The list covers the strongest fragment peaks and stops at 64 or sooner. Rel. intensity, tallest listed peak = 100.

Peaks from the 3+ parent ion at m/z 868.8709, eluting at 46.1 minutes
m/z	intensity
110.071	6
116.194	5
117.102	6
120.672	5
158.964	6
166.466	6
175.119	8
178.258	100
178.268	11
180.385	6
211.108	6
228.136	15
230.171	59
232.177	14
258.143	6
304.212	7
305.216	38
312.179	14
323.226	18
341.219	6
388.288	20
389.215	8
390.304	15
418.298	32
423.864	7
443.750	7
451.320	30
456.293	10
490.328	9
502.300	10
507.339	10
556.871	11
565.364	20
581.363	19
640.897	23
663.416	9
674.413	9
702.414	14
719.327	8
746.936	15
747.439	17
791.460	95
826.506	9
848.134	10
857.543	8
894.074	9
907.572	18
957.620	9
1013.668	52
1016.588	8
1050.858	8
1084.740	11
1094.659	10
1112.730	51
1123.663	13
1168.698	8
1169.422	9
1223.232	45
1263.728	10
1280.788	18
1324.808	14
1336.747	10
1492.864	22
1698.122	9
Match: [TMTpro]-LYK[TMTpro]VPDGK[TMTpro]PENK[TMTpro], high, 99%
Calculated mass: 2603.5793 Da | Explained intensity: 48% | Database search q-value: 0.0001 | Organism: Mus musculus | Residues the ladder does not order: P5-D6, G7-K8, P9-E10
Assignments:
- 451.320: y1
- 565.364: y2
- 791.460: y4
- 1280.788: y6
- 640.897: y6²⁺
- 1492.864: y8
- 746.936: y8²⁺
- 418.298: b1
- 581.363: b2
- 1013.668: b3
- 507.339: b3²⁺
- 1112.730: b4
- 556.871: b4²⁺
- 1324.808: b6
- 907.572: b8²⁺
- 390.304: a1
- 1084.740: a4
- 490.328: int(GK[TMTpro])
- 702.414: int(PDGK[TMTpro])
- 305.216: cleaved tag
- 747.439: y8²⁺ 13C

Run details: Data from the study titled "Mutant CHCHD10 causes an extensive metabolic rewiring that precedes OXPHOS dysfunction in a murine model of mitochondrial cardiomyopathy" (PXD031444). Taxonomy: Mus musculus. Recorded for this sample: material: heart. The digest was prepared with trypsin. Instrument: Orbitrap Fusion Lumos (fragmentation by HCD).